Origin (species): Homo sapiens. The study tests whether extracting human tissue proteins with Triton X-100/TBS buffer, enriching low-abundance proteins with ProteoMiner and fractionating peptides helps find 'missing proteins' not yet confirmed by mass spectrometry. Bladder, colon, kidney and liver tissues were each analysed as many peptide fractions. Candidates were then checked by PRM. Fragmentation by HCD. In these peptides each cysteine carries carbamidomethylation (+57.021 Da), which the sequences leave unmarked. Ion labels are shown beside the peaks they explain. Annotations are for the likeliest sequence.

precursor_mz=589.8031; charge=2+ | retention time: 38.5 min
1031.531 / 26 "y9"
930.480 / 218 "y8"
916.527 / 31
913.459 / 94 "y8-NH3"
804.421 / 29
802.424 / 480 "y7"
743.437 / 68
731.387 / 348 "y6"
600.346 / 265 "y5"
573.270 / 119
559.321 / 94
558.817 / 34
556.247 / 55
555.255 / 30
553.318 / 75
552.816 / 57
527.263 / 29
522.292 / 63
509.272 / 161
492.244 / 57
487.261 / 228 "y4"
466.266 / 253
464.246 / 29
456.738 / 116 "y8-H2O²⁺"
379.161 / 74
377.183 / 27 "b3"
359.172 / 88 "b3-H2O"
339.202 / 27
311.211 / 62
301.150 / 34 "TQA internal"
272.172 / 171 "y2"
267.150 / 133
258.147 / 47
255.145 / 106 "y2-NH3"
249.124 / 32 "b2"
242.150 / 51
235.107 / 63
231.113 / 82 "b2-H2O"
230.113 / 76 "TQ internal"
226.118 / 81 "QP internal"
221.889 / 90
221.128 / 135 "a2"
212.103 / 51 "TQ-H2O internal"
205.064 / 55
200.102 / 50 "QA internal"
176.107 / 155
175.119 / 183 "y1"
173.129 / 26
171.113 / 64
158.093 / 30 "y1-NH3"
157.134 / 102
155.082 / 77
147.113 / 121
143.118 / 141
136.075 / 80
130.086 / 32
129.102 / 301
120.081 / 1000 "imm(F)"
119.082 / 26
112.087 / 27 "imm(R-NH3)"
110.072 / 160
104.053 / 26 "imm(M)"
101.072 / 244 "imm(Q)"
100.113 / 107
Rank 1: FTQAMLSQPR
ID confidence: confident
Modified residues: none
Molecular formula: C51H83N15O15S
Monoisotopic mass: 1177.5914 Da
Precursor error: +0.2 ppm
Matched intensity: 57%
Bond coverage: 8 of 9
Protein: Phosphatidylethanolamine N-methyltransferase (PEMT, Q9UBM1)
Protein positions: 71-80
Residues whose order the peaks leave open: S7-Q8